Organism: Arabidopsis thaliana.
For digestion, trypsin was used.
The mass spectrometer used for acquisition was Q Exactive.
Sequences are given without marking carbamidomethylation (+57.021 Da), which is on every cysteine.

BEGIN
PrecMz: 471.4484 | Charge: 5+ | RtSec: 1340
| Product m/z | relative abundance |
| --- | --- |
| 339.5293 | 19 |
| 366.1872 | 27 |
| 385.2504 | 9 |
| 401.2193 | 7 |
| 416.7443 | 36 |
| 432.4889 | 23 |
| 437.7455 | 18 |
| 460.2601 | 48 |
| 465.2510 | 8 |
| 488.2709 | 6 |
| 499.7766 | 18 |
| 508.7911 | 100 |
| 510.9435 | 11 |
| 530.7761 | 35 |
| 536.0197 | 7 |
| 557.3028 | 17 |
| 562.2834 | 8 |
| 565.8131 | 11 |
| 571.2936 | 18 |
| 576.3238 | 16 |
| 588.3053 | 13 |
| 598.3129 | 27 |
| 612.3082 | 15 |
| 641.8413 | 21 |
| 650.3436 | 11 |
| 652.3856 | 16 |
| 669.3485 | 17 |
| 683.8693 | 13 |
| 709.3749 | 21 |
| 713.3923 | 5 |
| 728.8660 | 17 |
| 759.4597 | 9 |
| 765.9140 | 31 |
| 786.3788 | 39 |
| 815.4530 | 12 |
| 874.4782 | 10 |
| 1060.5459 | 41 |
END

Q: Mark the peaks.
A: 385.25 is y3 +PLR | 416.74 is y7^2 | 460.26 is y8^2 +S | 508.79 is y9^2 +P | 339.53 is y9^3 | 565.81 is y10^2 +N | 598.31 is y16^3 | 650.34 is y17^3 +R | 759.46 is b6 | 874.48 is b7 +D | 437.75 is b7^2 | 1060.55 is b9 +EG | 530.78 is b9^2 | 612.31 is b10^2 +Y | 652.39 is y6-NH3 | 815.45 is y7-NH3 | 499.78 is y9-H2O^2 | 557.30 is y10-NH3^2

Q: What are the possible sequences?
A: FKERVVDEGYNPSYGARPLR
P(correct): 99%

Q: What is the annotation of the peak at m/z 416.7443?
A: m/z 416.7443 = y7^2; the last 7 residues (YGARPLR), charge 2+.

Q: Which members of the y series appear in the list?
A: y3, y7, y8, y9, y10, y16 and y17.

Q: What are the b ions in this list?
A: b6, b7, b9 and b10.